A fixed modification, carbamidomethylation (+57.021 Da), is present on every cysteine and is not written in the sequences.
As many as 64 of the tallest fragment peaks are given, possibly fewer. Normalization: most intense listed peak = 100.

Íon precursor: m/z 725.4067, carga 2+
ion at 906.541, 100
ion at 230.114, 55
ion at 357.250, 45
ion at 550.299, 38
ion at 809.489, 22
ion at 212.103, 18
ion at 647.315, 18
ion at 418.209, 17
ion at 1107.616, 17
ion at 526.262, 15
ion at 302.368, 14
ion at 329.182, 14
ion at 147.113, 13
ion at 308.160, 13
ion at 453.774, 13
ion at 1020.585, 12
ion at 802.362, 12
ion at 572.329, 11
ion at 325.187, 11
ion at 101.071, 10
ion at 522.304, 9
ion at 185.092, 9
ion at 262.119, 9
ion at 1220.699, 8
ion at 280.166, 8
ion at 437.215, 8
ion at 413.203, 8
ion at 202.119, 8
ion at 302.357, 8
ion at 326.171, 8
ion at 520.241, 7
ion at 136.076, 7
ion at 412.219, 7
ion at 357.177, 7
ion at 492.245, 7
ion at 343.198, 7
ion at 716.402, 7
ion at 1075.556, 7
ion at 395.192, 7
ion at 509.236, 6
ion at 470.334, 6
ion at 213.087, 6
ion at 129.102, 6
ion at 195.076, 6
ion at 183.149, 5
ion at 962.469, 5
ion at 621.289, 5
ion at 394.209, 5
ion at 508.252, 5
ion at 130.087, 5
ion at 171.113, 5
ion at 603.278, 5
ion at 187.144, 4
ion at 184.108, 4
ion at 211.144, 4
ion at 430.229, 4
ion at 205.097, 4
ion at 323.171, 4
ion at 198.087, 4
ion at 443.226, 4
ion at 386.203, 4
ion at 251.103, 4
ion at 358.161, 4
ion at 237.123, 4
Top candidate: QTLSNPPQNIPIK
Chance of being right: 0.99
Precursor mass error: +0.1 ppm
Intensity explained: 66%
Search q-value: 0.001
Stretches of unproven order: Q1-T2, P7-N9, P11-I12
Fragment matches:
101.071  a1
129.102  y1-18
130.087  y1-17
147.113  y1
183.149  int IP-28
202.119  a2
211.144  int IP
212.103  b2-18
213.087  b2-17
230.114  b2
323.171  int PPQ
325.187  b3-18
326.171  b3-17
343.198  b3
357.250  y3
412.219  b4-18
413.203  b4-17
430.229  b4
437.215  int NPPQ
453.774  y8(2+)
470.334  y4
526.262  b5-18
550.299  int PPQNI
716.402  precursor-18(2+)
809.489  y7
906.541  y8
962.469  b9-18
1020.585  y9
1075.556  b10-18
1107.616  y10
1220.699  y11

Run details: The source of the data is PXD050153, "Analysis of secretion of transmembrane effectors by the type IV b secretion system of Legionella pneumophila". Organism: Legionella pneumophila. The digest was prepared with trypsin. Fragment spectra were generated by HCD and measured on Q Exactive.